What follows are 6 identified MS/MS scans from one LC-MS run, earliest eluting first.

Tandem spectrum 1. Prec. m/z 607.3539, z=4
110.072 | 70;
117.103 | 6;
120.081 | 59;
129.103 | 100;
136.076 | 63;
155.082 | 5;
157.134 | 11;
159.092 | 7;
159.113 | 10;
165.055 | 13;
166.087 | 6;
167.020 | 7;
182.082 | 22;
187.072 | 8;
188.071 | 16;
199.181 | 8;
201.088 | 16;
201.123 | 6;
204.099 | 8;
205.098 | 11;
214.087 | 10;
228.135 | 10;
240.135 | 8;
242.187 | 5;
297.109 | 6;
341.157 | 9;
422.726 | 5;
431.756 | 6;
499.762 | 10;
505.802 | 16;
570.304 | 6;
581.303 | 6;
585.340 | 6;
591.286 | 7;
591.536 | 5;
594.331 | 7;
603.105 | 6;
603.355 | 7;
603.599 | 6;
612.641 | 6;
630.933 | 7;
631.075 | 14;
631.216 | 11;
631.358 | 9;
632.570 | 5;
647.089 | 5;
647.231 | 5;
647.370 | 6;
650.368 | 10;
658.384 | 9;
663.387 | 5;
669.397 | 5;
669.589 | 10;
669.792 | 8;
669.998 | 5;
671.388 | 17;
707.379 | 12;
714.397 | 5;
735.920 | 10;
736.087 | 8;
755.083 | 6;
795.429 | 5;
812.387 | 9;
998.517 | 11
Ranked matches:
1. KELLKIKADIIYPGHGPVIHNA - high
Fragment matches:
110.072 | 70 [Imm-H];
117.103 | 6 [n/a];
120.081 | 59 [n/a];
129.103 | 100 [n/a];
136.076 | 63 [Imm-Y];
155.082 | 5 [n/a];
157.134 | 11 [n/a];
159.092 | 7 [n/a];
159.113 | 10 [n/a];
165.055 | 13 [n/a];
166.087 | 6 [n/a];
167.020 | 7 [n/a];
182.082 | 22 [n/a];
187.072 | 8 [y2-NH3+];
188.071 | 16 [n/a];
199.181 | 8 [n/a];
201.088 | 16 [n/a];
201.123 | 6 [n/a];
204.099 | 8 [y2+];
205.098 | 11 [n/a];
214.087 | 10 [n/a];
228.135 | 10 [n/a];
240.135 | 8 [b2-H2O+];
242.187 | 5 [n/a];
297.109 | 6 [n/a];
341.157 | 9 [y3+];
422.726 | 5 [y8++];
431.756 | 6 [n/a];
499.762 | 10 [y10++];
505.802 | 16 [n/a];
570.304 | 6 [n/a];
581.303 | 6 [y11++];
585.340 | 6 [n/a];
591.286 | 7 [n/a];
591.536 | 5 [n/a];
594.331 | 7 [n/a];
603.105 | 6 [prec-NH3++++];
603.355 | 7 [prec-NH3++++ isotope];
603.599 | 6 [n/a];
612.641 | 6 [n/a];
630.933 | 7 [n/a];
631.075 | 14 [n/a];
631.216 | 11 [n/a];
631.358 | 9 [n/a];
632.570 | 5 [n/a];
647.089 | 5 [n/a];
647.231 | 5 [n/a];
647.370 | 6 [n/a];
650.368 | 10 [y6+];
658.384 | 9 [b18+++];
663.387 | 5 [n/a];
669.397 | 5 [n/a];
669.589 | 10 [n/a];
669.792 | 8 [n/a];
669.998 | 5 [n/a];
671.388 | 17 [n/a];
707.379 | 12 [y7+];
714.397 | 5 [n/a];
735.920 | 10 [n/a];
736.087 | 8 [n/a];
755.083 | 6 [n/a];
795.429 | 5 [n/a];
812.387 | 9 [n/a];
998.517 | 11 [y10+]

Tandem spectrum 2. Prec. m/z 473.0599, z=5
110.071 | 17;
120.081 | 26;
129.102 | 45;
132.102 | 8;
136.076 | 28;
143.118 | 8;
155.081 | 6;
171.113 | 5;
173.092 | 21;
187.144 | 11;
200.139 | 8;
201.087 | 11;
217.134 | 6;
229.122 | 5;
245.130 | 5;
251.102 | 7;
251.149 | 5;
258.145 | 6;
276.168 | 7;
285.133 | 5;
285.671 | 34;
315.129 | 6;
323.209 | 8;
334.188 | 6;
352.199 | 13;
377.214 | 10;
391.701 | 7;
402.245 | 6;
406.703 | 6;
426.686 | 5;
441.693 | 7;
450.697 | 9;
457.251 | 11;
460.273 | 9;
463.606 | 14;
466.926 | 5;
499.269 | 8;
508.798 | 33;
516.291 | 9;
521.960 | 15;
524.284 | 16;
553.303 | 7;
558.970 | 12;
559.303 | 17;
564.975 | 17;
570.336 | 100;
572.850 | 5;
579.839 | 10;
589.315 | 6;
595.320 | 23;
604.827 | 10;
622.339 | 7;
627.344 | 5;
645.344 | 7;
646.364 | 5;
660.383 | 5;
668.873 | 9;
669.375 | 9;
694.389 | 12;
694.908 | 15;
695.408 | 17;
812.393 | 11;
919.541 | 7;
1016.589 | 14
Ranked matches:
1. AENIKALIEHEMKNGIPANRI - high
Fragment matches:
110.071 | 17 [Imm-H];
120.081 | 26 [n/a];
129.102 | 45 [n/a];
132.102 | 8 [y1+];
136.076 | 28 [n/a];
143.118 | 8 [n/a];
155.081 | 6 [n/a];
171.113 | 5 [n/a];
173.092 | 21 [a2+];
187.144 | 11 [n/a];
200.139 | 8 [n/a];
201.087 | 11 [b2+];
217.134 | 6 [n/a];
229.122 | 5 [n/a];
245.130 | 5 [n/a];
251.102 | 7 [n/a];
251.149 | 5 [n/a];
258.145 | 6 [n/a];
276.168 | 7 [n/a];
285.133 | 5 [n/a];
285.671 | 34 [y5++];
315.129 | 6 [b3+];
323.209 | 8 [n/a];
334.188 | 6 [n/a];
352.199 | 13 [n/a];
377.214 | 10 [n/a];
391.701 | 7 [n/a];
402.245 | 6 [y3+];
406.703 | 6 [n/a];
426.686 | 5 [n/a];
441.693 | 7 [n/a];
450.697 | 9 [n/a];
457.251 | 11 [n/a];
460.273 | 9 [n/a];
463.606 | 14 [n/a];
466.926 | 5 [n/a];
499.269 | 8 [n/a];
508.798 | 33 [n/a];
516.291 | 9 [n/a];
521.960 | 15 [n/a];
524.284 | 16 [n/a];
553.303 | 7 [y5-NH3+];
558.970 | 12 [n/a];
559.303 | 17 [n/a];
564.975 | 17 [n/a];
570.336 | 100 [y5+];
572.850 | 5 [n/a];
579.839 | 10 [n/a];
589.315 | 6 [n/a];
595.320 | 23 [n/a];
604.827 | 10 [n/a];
622.339 | 7 [n/a];
627.344 | 5 [b6+];
645.344 | 7 [n/a];
646.364 | 5 [n/a];
660.383 | 5 [n/a];
668.873 | 9 [n/a];
669.375 | 9 [n/a];
694.389 | 12 [n/a];
694.908 | 15 [n/a];
695.408 | 17 [n/a];
812.393 | 11 [n/a];
919.541 | 7 [n/a];
1016.589 | 14 [n/a]

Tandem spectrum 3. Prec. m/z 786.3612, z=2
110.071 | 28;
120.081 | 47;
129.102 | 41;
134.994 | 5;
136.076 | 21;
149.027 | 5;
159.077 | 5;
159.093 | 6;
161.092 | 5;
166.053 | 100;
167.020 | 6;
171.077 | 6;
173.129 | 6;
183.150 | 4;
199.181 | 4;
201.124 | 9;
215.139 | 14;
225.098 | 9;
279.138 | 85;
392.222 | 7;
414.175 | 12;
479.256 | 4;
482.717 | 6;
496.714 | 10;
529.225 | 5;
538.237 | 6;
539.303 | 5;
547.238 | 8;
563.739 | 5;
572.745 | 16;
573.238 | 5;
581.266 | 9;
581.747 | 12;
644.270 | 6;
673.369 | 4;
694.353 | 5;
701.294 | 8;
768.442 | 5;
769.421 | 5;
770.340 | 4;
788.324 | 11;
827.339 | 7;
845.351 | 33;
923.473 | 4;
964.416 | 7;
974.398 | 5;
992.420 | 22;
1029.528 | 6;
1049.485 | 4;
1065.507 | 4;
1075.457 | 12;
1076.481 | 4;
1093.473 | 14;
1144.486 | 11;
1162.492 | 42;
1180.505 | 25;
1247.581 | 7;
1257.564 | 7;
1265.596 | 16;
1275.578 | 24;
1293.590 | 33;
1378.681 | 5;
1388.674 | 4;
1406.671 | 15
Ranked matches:
1. HSFGGGTGSGFTSLLM(ox) - very high
Fragment matches:
110.071 | 28 [Imm-H];
120.081 | 47 [Imm-F];
129.102 | 41 [n/a];
134.994 | 5 [n/a];
136.076 | 21 [n/a];
149.027 | 5 [n/a];
159.077 | 5 [internal-GT];
159.093 | 6 [n/a];
161.092 | 5 [n/a];
166.053 | 100 [y1+];
167.020 | 6 [n/a];
171.077 | 6 [n/a];
173.129 | 6 [internal-SL-CO];
183.150 | 4 [n/a];
199.181 | 4 [n/a];
201.124 | 9 [internal-SL];
215.139 | 14 [y2-CH4SO+];
225.098 | 9 [b2+];
279.138 | 85 [y2+];
392.222 | 7 [y3+];
414.175 | 12 [b10-H2O++];
479.256 | 4 [y4+];
482.717 | 6 [n/a];
496.714 | 10 [b11++];
529.225 | 5 [n/a];
538.237 | 6 [b12-H2O++];
539.303 | 5 [n/a];
547.238 | 8 [b12++];
563.739 | 5 [n/a];
572.745 | 16 [n/a];
573.238 | 5 [n/a];
581.266 | 9 [n/a];
581.747 | 12 [b13-H2O++];
644.270 | 6 [n/a];
673.369 | 4 [n/a];
694.353 | 5 [n/a];
701.294 | 8 [b8+];
768.442 | 5 [n/a];
769.421 | 5 [n/a];
770.340 | 4 [n/a];
788.324 | 11 [b9+];
827.339 | 7 [b10-H2O+];
845.351 | 33 [b10+];
923.473 | 4 [n/a];
964.416 | 7 [n/a];
974.398 | 5 [n/a];
992.420 | 22 [b11+];
1029.528 | 6 [n/a];
1049.485 | 4 [n/a];
1065.507 | 4 [n/a];
1075.457 | 12 [b12-H2O+];
1076.481 | 4 [n/a];
1093.473 | 14 [b12+];
1144.486 | 11 [n/a];
1162.492 | 42 [b13-H2O+];
1180.505 | 25 [b13+];
1247.581 | 7 [n/a];
1257.564 | 7 [n/a];
1265.596 | 16 [a14+];
1275.578 | 24 [b14-H2O+];
1293.590 | 33 [b14+];
1378.681 | 5 [a15+];
1388.674 | 4 [b15-H2O+];
1406.671 | 15 [b15+]

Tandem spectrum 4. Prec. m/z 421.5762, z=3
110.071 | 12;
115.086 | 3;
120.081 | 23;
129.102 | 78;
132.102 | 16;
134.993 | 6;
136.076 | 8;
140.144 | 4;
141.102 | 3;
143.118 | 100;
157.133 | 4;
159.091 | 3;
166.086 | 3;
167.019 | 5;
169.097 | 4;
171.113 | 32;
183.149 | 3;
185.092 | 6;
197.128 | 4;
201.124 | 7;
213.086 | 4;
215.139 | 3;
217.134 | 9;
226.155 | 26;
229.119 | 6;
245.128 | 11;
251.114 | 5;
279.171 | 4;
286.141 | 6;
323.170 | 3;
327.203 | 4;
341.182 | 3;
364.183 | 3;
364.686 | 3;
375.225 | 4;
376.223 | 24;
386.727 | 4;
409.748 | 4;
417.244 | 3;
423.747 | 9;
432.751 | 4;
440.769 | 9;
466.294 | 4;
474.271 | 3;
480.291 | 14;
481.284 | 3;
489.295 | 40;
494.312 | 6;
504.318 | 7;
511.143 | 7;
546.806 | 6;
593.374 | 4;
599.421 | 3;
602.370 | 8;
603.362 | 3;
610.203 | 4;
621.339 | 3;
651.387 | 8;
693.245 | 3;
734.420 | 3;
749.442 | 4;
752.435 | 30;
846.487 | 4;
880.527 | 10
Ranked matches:
1. GLDPKTFKPFI - very high
Fragment matches:
110.071 | 12 [n/a];
115.086 | 3 [n/a];
120.081 | 23 [Imm-F];
129.102 | 78 [n/a];
132.102 | 16 [y1+];
134.993 | 6 [n/a];
136.076 | 8 [n/a];
140.144 | 4 [n/a];
141.102 | 3 [n/a];
143.118 | 100 [a2+];
157.133 | 4 [n/a];
159.091 | 3 [n/a];
166.086 | 3 [n/a];
167.019 | 5 [n/a];
169.097 | 4 [n/a];
171.113 | 32 [b2+];
183.149 | 3 [n/a];
185.092 | 6 [internal-DP-CO];
197.128 | 4 [n/a];
201.124 | 7 [internal-LD-CO];
213.086 | 4 [internal-DP];
215.139 | 3 [n/a];
217.134 | 9 [internal-PF-CO];
226.155 | 26 [internal-PK];
229.119 | 6 [internal-LD];
245.128 | 11 [internal-PF];
251.114 | 5 [n/a];
279.171 | 4 [y2+];
286.141 | 6 [b3+];
323.170 | 3 [n/a];
327.203 | 4 [internal-PKT];
341.182 | 3 [internal-DPK];
364.183 | 3 [n/a];
364.686 | 3 [n/a];
375.225 | 4 [n/a];
376.223 | 24 [y3+];
386.727 | 4 [n/a];
409.748 | 4 [n/a];
417.244 | 3 [n/a];
423.747 | 9 [n/a];
432.751 | 4 [n/a];
440.769 | 9 [y7++];
466.294 | 4 [n/a];
474.271 | 3 [internal-PKTF];
480.291 | 14 [y8-H2O++];
481.284 | 3 [n/a];
489.295 | 40 [y8++];
494.312 | 6 [n/a];
504.318 | 7 [y4+];
511.143 | 7 [n/a];
546.806 | 6 [y9++];
593.374 | 4 [n/a];
599.421 | 3 [n/a];
602.370 | 8 [internal-PKTFK];
603.362 | 3 [n/a];
610.203 | 4 [n/a];
621.339 | 3 [n/a];
651.387 | 8 [y5+];
693.245 | 3 [n/a];
734.420 | 3 [y6-H2O+];
749.442 | 4 [n/a];
752.435 | 30 [y6+];
846.487 | 4 [n/a];
880.527 | 10 [y7+]

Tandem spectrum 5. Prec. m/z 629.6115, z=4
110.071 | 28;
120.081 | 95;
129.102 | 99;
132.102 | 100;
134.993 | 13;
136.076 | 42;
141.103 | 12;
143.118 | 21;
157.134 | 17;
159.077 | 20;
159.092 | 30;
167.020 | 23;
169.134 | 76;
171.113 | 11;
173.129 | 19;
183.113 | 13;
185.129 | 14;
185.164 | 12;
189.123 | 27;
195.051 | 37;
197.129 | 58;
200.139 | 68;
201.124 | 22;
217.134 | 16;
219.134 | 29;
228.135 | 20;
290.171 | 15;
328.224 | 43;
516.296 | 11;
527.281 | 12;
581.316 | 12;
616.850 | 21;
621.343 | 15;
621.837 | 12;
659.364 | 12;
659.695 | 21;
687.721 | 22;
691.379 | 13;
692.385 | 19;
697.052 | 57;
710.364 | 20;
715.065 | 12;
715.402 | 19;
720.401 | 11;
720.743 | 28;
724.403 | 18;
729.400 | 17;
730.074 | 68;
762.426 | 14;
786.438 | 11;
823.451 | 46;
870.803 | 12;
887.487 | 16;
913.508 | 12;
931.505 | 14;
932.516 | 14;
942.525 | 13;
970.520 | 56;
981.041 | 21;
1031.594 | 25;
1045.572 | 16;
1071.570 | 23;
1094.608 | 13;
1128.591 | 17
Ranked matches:
1. NLKNKPEWFFKKNPFGLVPVL - high
Fragment matches:
110.071 | 28 [n/a];
120.081 | 95 [Imm-F];
129.102 | 99 [n/a];
132.102 | 100 [y1+];
134.993 | 13 [n/a];
136.076 | 42 [n/a];
141.103 | 12 [n/a];
143.118 | 21 [n/a];
157.134 | 17 [n/a];
159.077 | 20 [n/a];
159.092 | 30 [Imm-W];
167.020 | 23 [n/a];
169.134 | 76 [n/a];
171.113 | 11 [n/a];
173.129 | 19 [n/a];
183.113 | 13 [n/a];
185.129 | 14 [n/a];
185.164 | 12 [n/a];
189.123 | 27 [n/a];
195.051 | 37 [n/a];
197.129 | 58 [n/a];
200.139 | 68 [a2+];
201.124 | 22 [n/a];
217.134 | 16 [n/a];
219.134 | 29 [n/a];
228.135 | 20 [b2+];
290.171 | 15 [n/a];
328.224 | 43 [y3+];
516.296 | 11 [n/a];
527.281 | 12 [n/a];
581.316 | 12 [n/a];
616.850 | 21 [n/a];
621.343 | 15 [n/a];
621.837 | 12 [n/a];
659.364 | 12 [b16+++];
659.695 | 21 [b16+++ isotope];
687.721 | 22 [n/a];
691.379 | 13 [n/a];
692.385 | 19 [n/a];
697.052 | 57 [b17+++];
710.364 | 20 [n/a];
715.065 | 12 [n/a];
715.402 | 19 [n/a];
720.401 | 11 [n/a];
720.743 | 28 [y18+++];
724.403 | 18 [n/a];
729.400 | 17 [n/a];
730.074 | 68 [b18+++];
762.426 | 14 [b19+++];
786.438 | 11 [n/a];
823.451 | 46 [n/a];
870.803 | 12 [n/a];
887.487 | 16 [n/a];
913.508 | 12 [n/a];
931.505 | 14 [n/a];
932.516 | 14 [n/a];
942.525 | 13 [n/a];
970.520 | 56 [n/a];
981.041 | 21 [n/a];
1031.594 | 25 [n/a];
1045.572 | 16 [n/a];
1071.570 | 23 [n/a];
1094.608 | 13 [b18++];
1128.591 | 17 [n/a]

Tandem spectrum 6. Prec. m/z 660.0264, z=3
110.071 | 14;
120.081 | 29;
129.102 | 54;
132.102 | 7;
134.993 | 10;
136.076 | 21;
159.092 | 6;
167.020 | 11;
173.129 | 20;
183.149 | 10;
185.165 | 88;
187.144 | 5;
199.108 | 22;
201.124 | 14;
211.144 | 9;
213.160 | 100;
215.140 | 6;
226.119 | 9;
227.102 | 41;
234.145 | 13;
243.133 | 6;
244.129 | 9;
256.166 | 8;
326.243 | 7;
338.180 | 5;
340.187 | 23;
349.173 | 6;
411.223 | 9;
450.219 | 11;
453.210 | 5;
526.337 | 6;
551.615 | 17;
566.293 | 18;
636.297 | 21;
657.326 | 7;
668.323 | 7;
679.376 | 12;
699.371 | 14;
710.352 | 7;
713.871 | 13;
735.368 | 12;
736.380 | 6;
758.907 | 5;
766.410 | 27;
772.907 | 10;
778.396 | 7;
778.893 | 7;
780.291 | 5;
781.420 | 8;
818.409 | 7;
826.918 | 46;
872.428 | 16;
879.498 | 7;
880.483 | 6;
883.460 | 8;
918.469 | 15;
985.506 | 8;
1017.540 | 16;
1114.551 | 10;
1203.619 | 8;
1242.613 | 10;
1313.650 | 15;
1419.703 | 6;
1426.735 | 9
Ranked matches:
1. LVIPELAQELHVWTDKS - very high
Fragment matches:
110.071 | 14 [Imm-H];
120.081 | 29 [n/a];
129.102 | 54 [n/a];
132.102 | 7 [n/a];
134.993 | 10 [n/a];
136.076 | 21 [n/a];
159.092 | 6 [Imm-W];
167.020 | 11 [n/a];
173.129 | 20 [n/a];
183.149 | 10 [internal-IP-CO];
185.165 | 88 [a2+];
187.144 | 5 [n/a];
199.108 | 22 [internal-PE-CO];
201.124 | 14 [n/a];
211.144 | 9 [internal-IP];
213.160 | 100 [b2+];
215.140 | 6 [internal-EL-CO];
226.119 | 9 [n/a];
227.102 | 41 [internal-PE];
234.145 | 13 [y2+];
243.133 | 6 [internal-EL];
244.129 | 9 [internal-DK];
256.166 | 8 [n/a];
326.243 | 7 [b3+];
338.180 | 5 [n/a];
340.187 | 23 [internal-IPE];
349.173 | 6 [y3+];
411.223 | 9 [internal-PELA];
450.219 | 11 [y4+];
453.210 | 5 [n/a];
526.337 | 6 [n/a];
551.615 | 17 [y14+++];
566.293 | 18 [n/a];
636.297 | 21 [y5+];
657.326 | 7 [y11++];
668.323 | 7 [internal-PELAQE];
679.376 | 12 [n/a];
699.371 | 14 [n/a];
710.352 | 7 [n/a];
713.871 | 13 [y12++];
735.368 | 12 [y6+];
736.380 | 6 [n/a];
758.907 | 5 [n/a];
766.410 | 27 [n/a];
772.907 | 10 [n/a];
778.396 | 7 [y13++];
778.893 | 7 [y13++ isotope];
780.291 | 5 [n/a];
781.420 | 8 [n/a];
818.409 | 7 [y14-NH3++];
826.918 | 46 [y14++];
872.428 | 16 [y7+];
879.498 | 7 [n/a];
880.483 | 6 [n/a];
883.460 | 8 [y15++];
918.469 | 15 [n/a];
985.506 | 8 [y8+];
1017.540 | 16 [n/a];
1114.551 | 10 [y9+];
1203.619 | 8 [n/a];
1242.613 | 10 [y10+];
1313.650 | 15 [y11+];
1419.703 | 6 [n/a];
1426.735 | 9 [y12+]

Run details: The study covers Escherichia coli and Homo sapiens. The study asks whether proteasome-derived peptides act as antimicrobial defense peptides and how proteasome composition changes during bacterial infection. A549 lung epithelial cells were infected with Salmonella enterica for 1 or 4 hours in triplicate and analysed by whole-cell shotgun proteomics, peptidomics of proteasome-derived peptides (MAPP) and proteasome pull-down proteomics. Sample details: strain: A549; material: cells. The peptides were analyzed without enzymatic digestion. Tandem mass spectra were obtained on Orbitrap Exploris 480 by means of HCD fragmentation.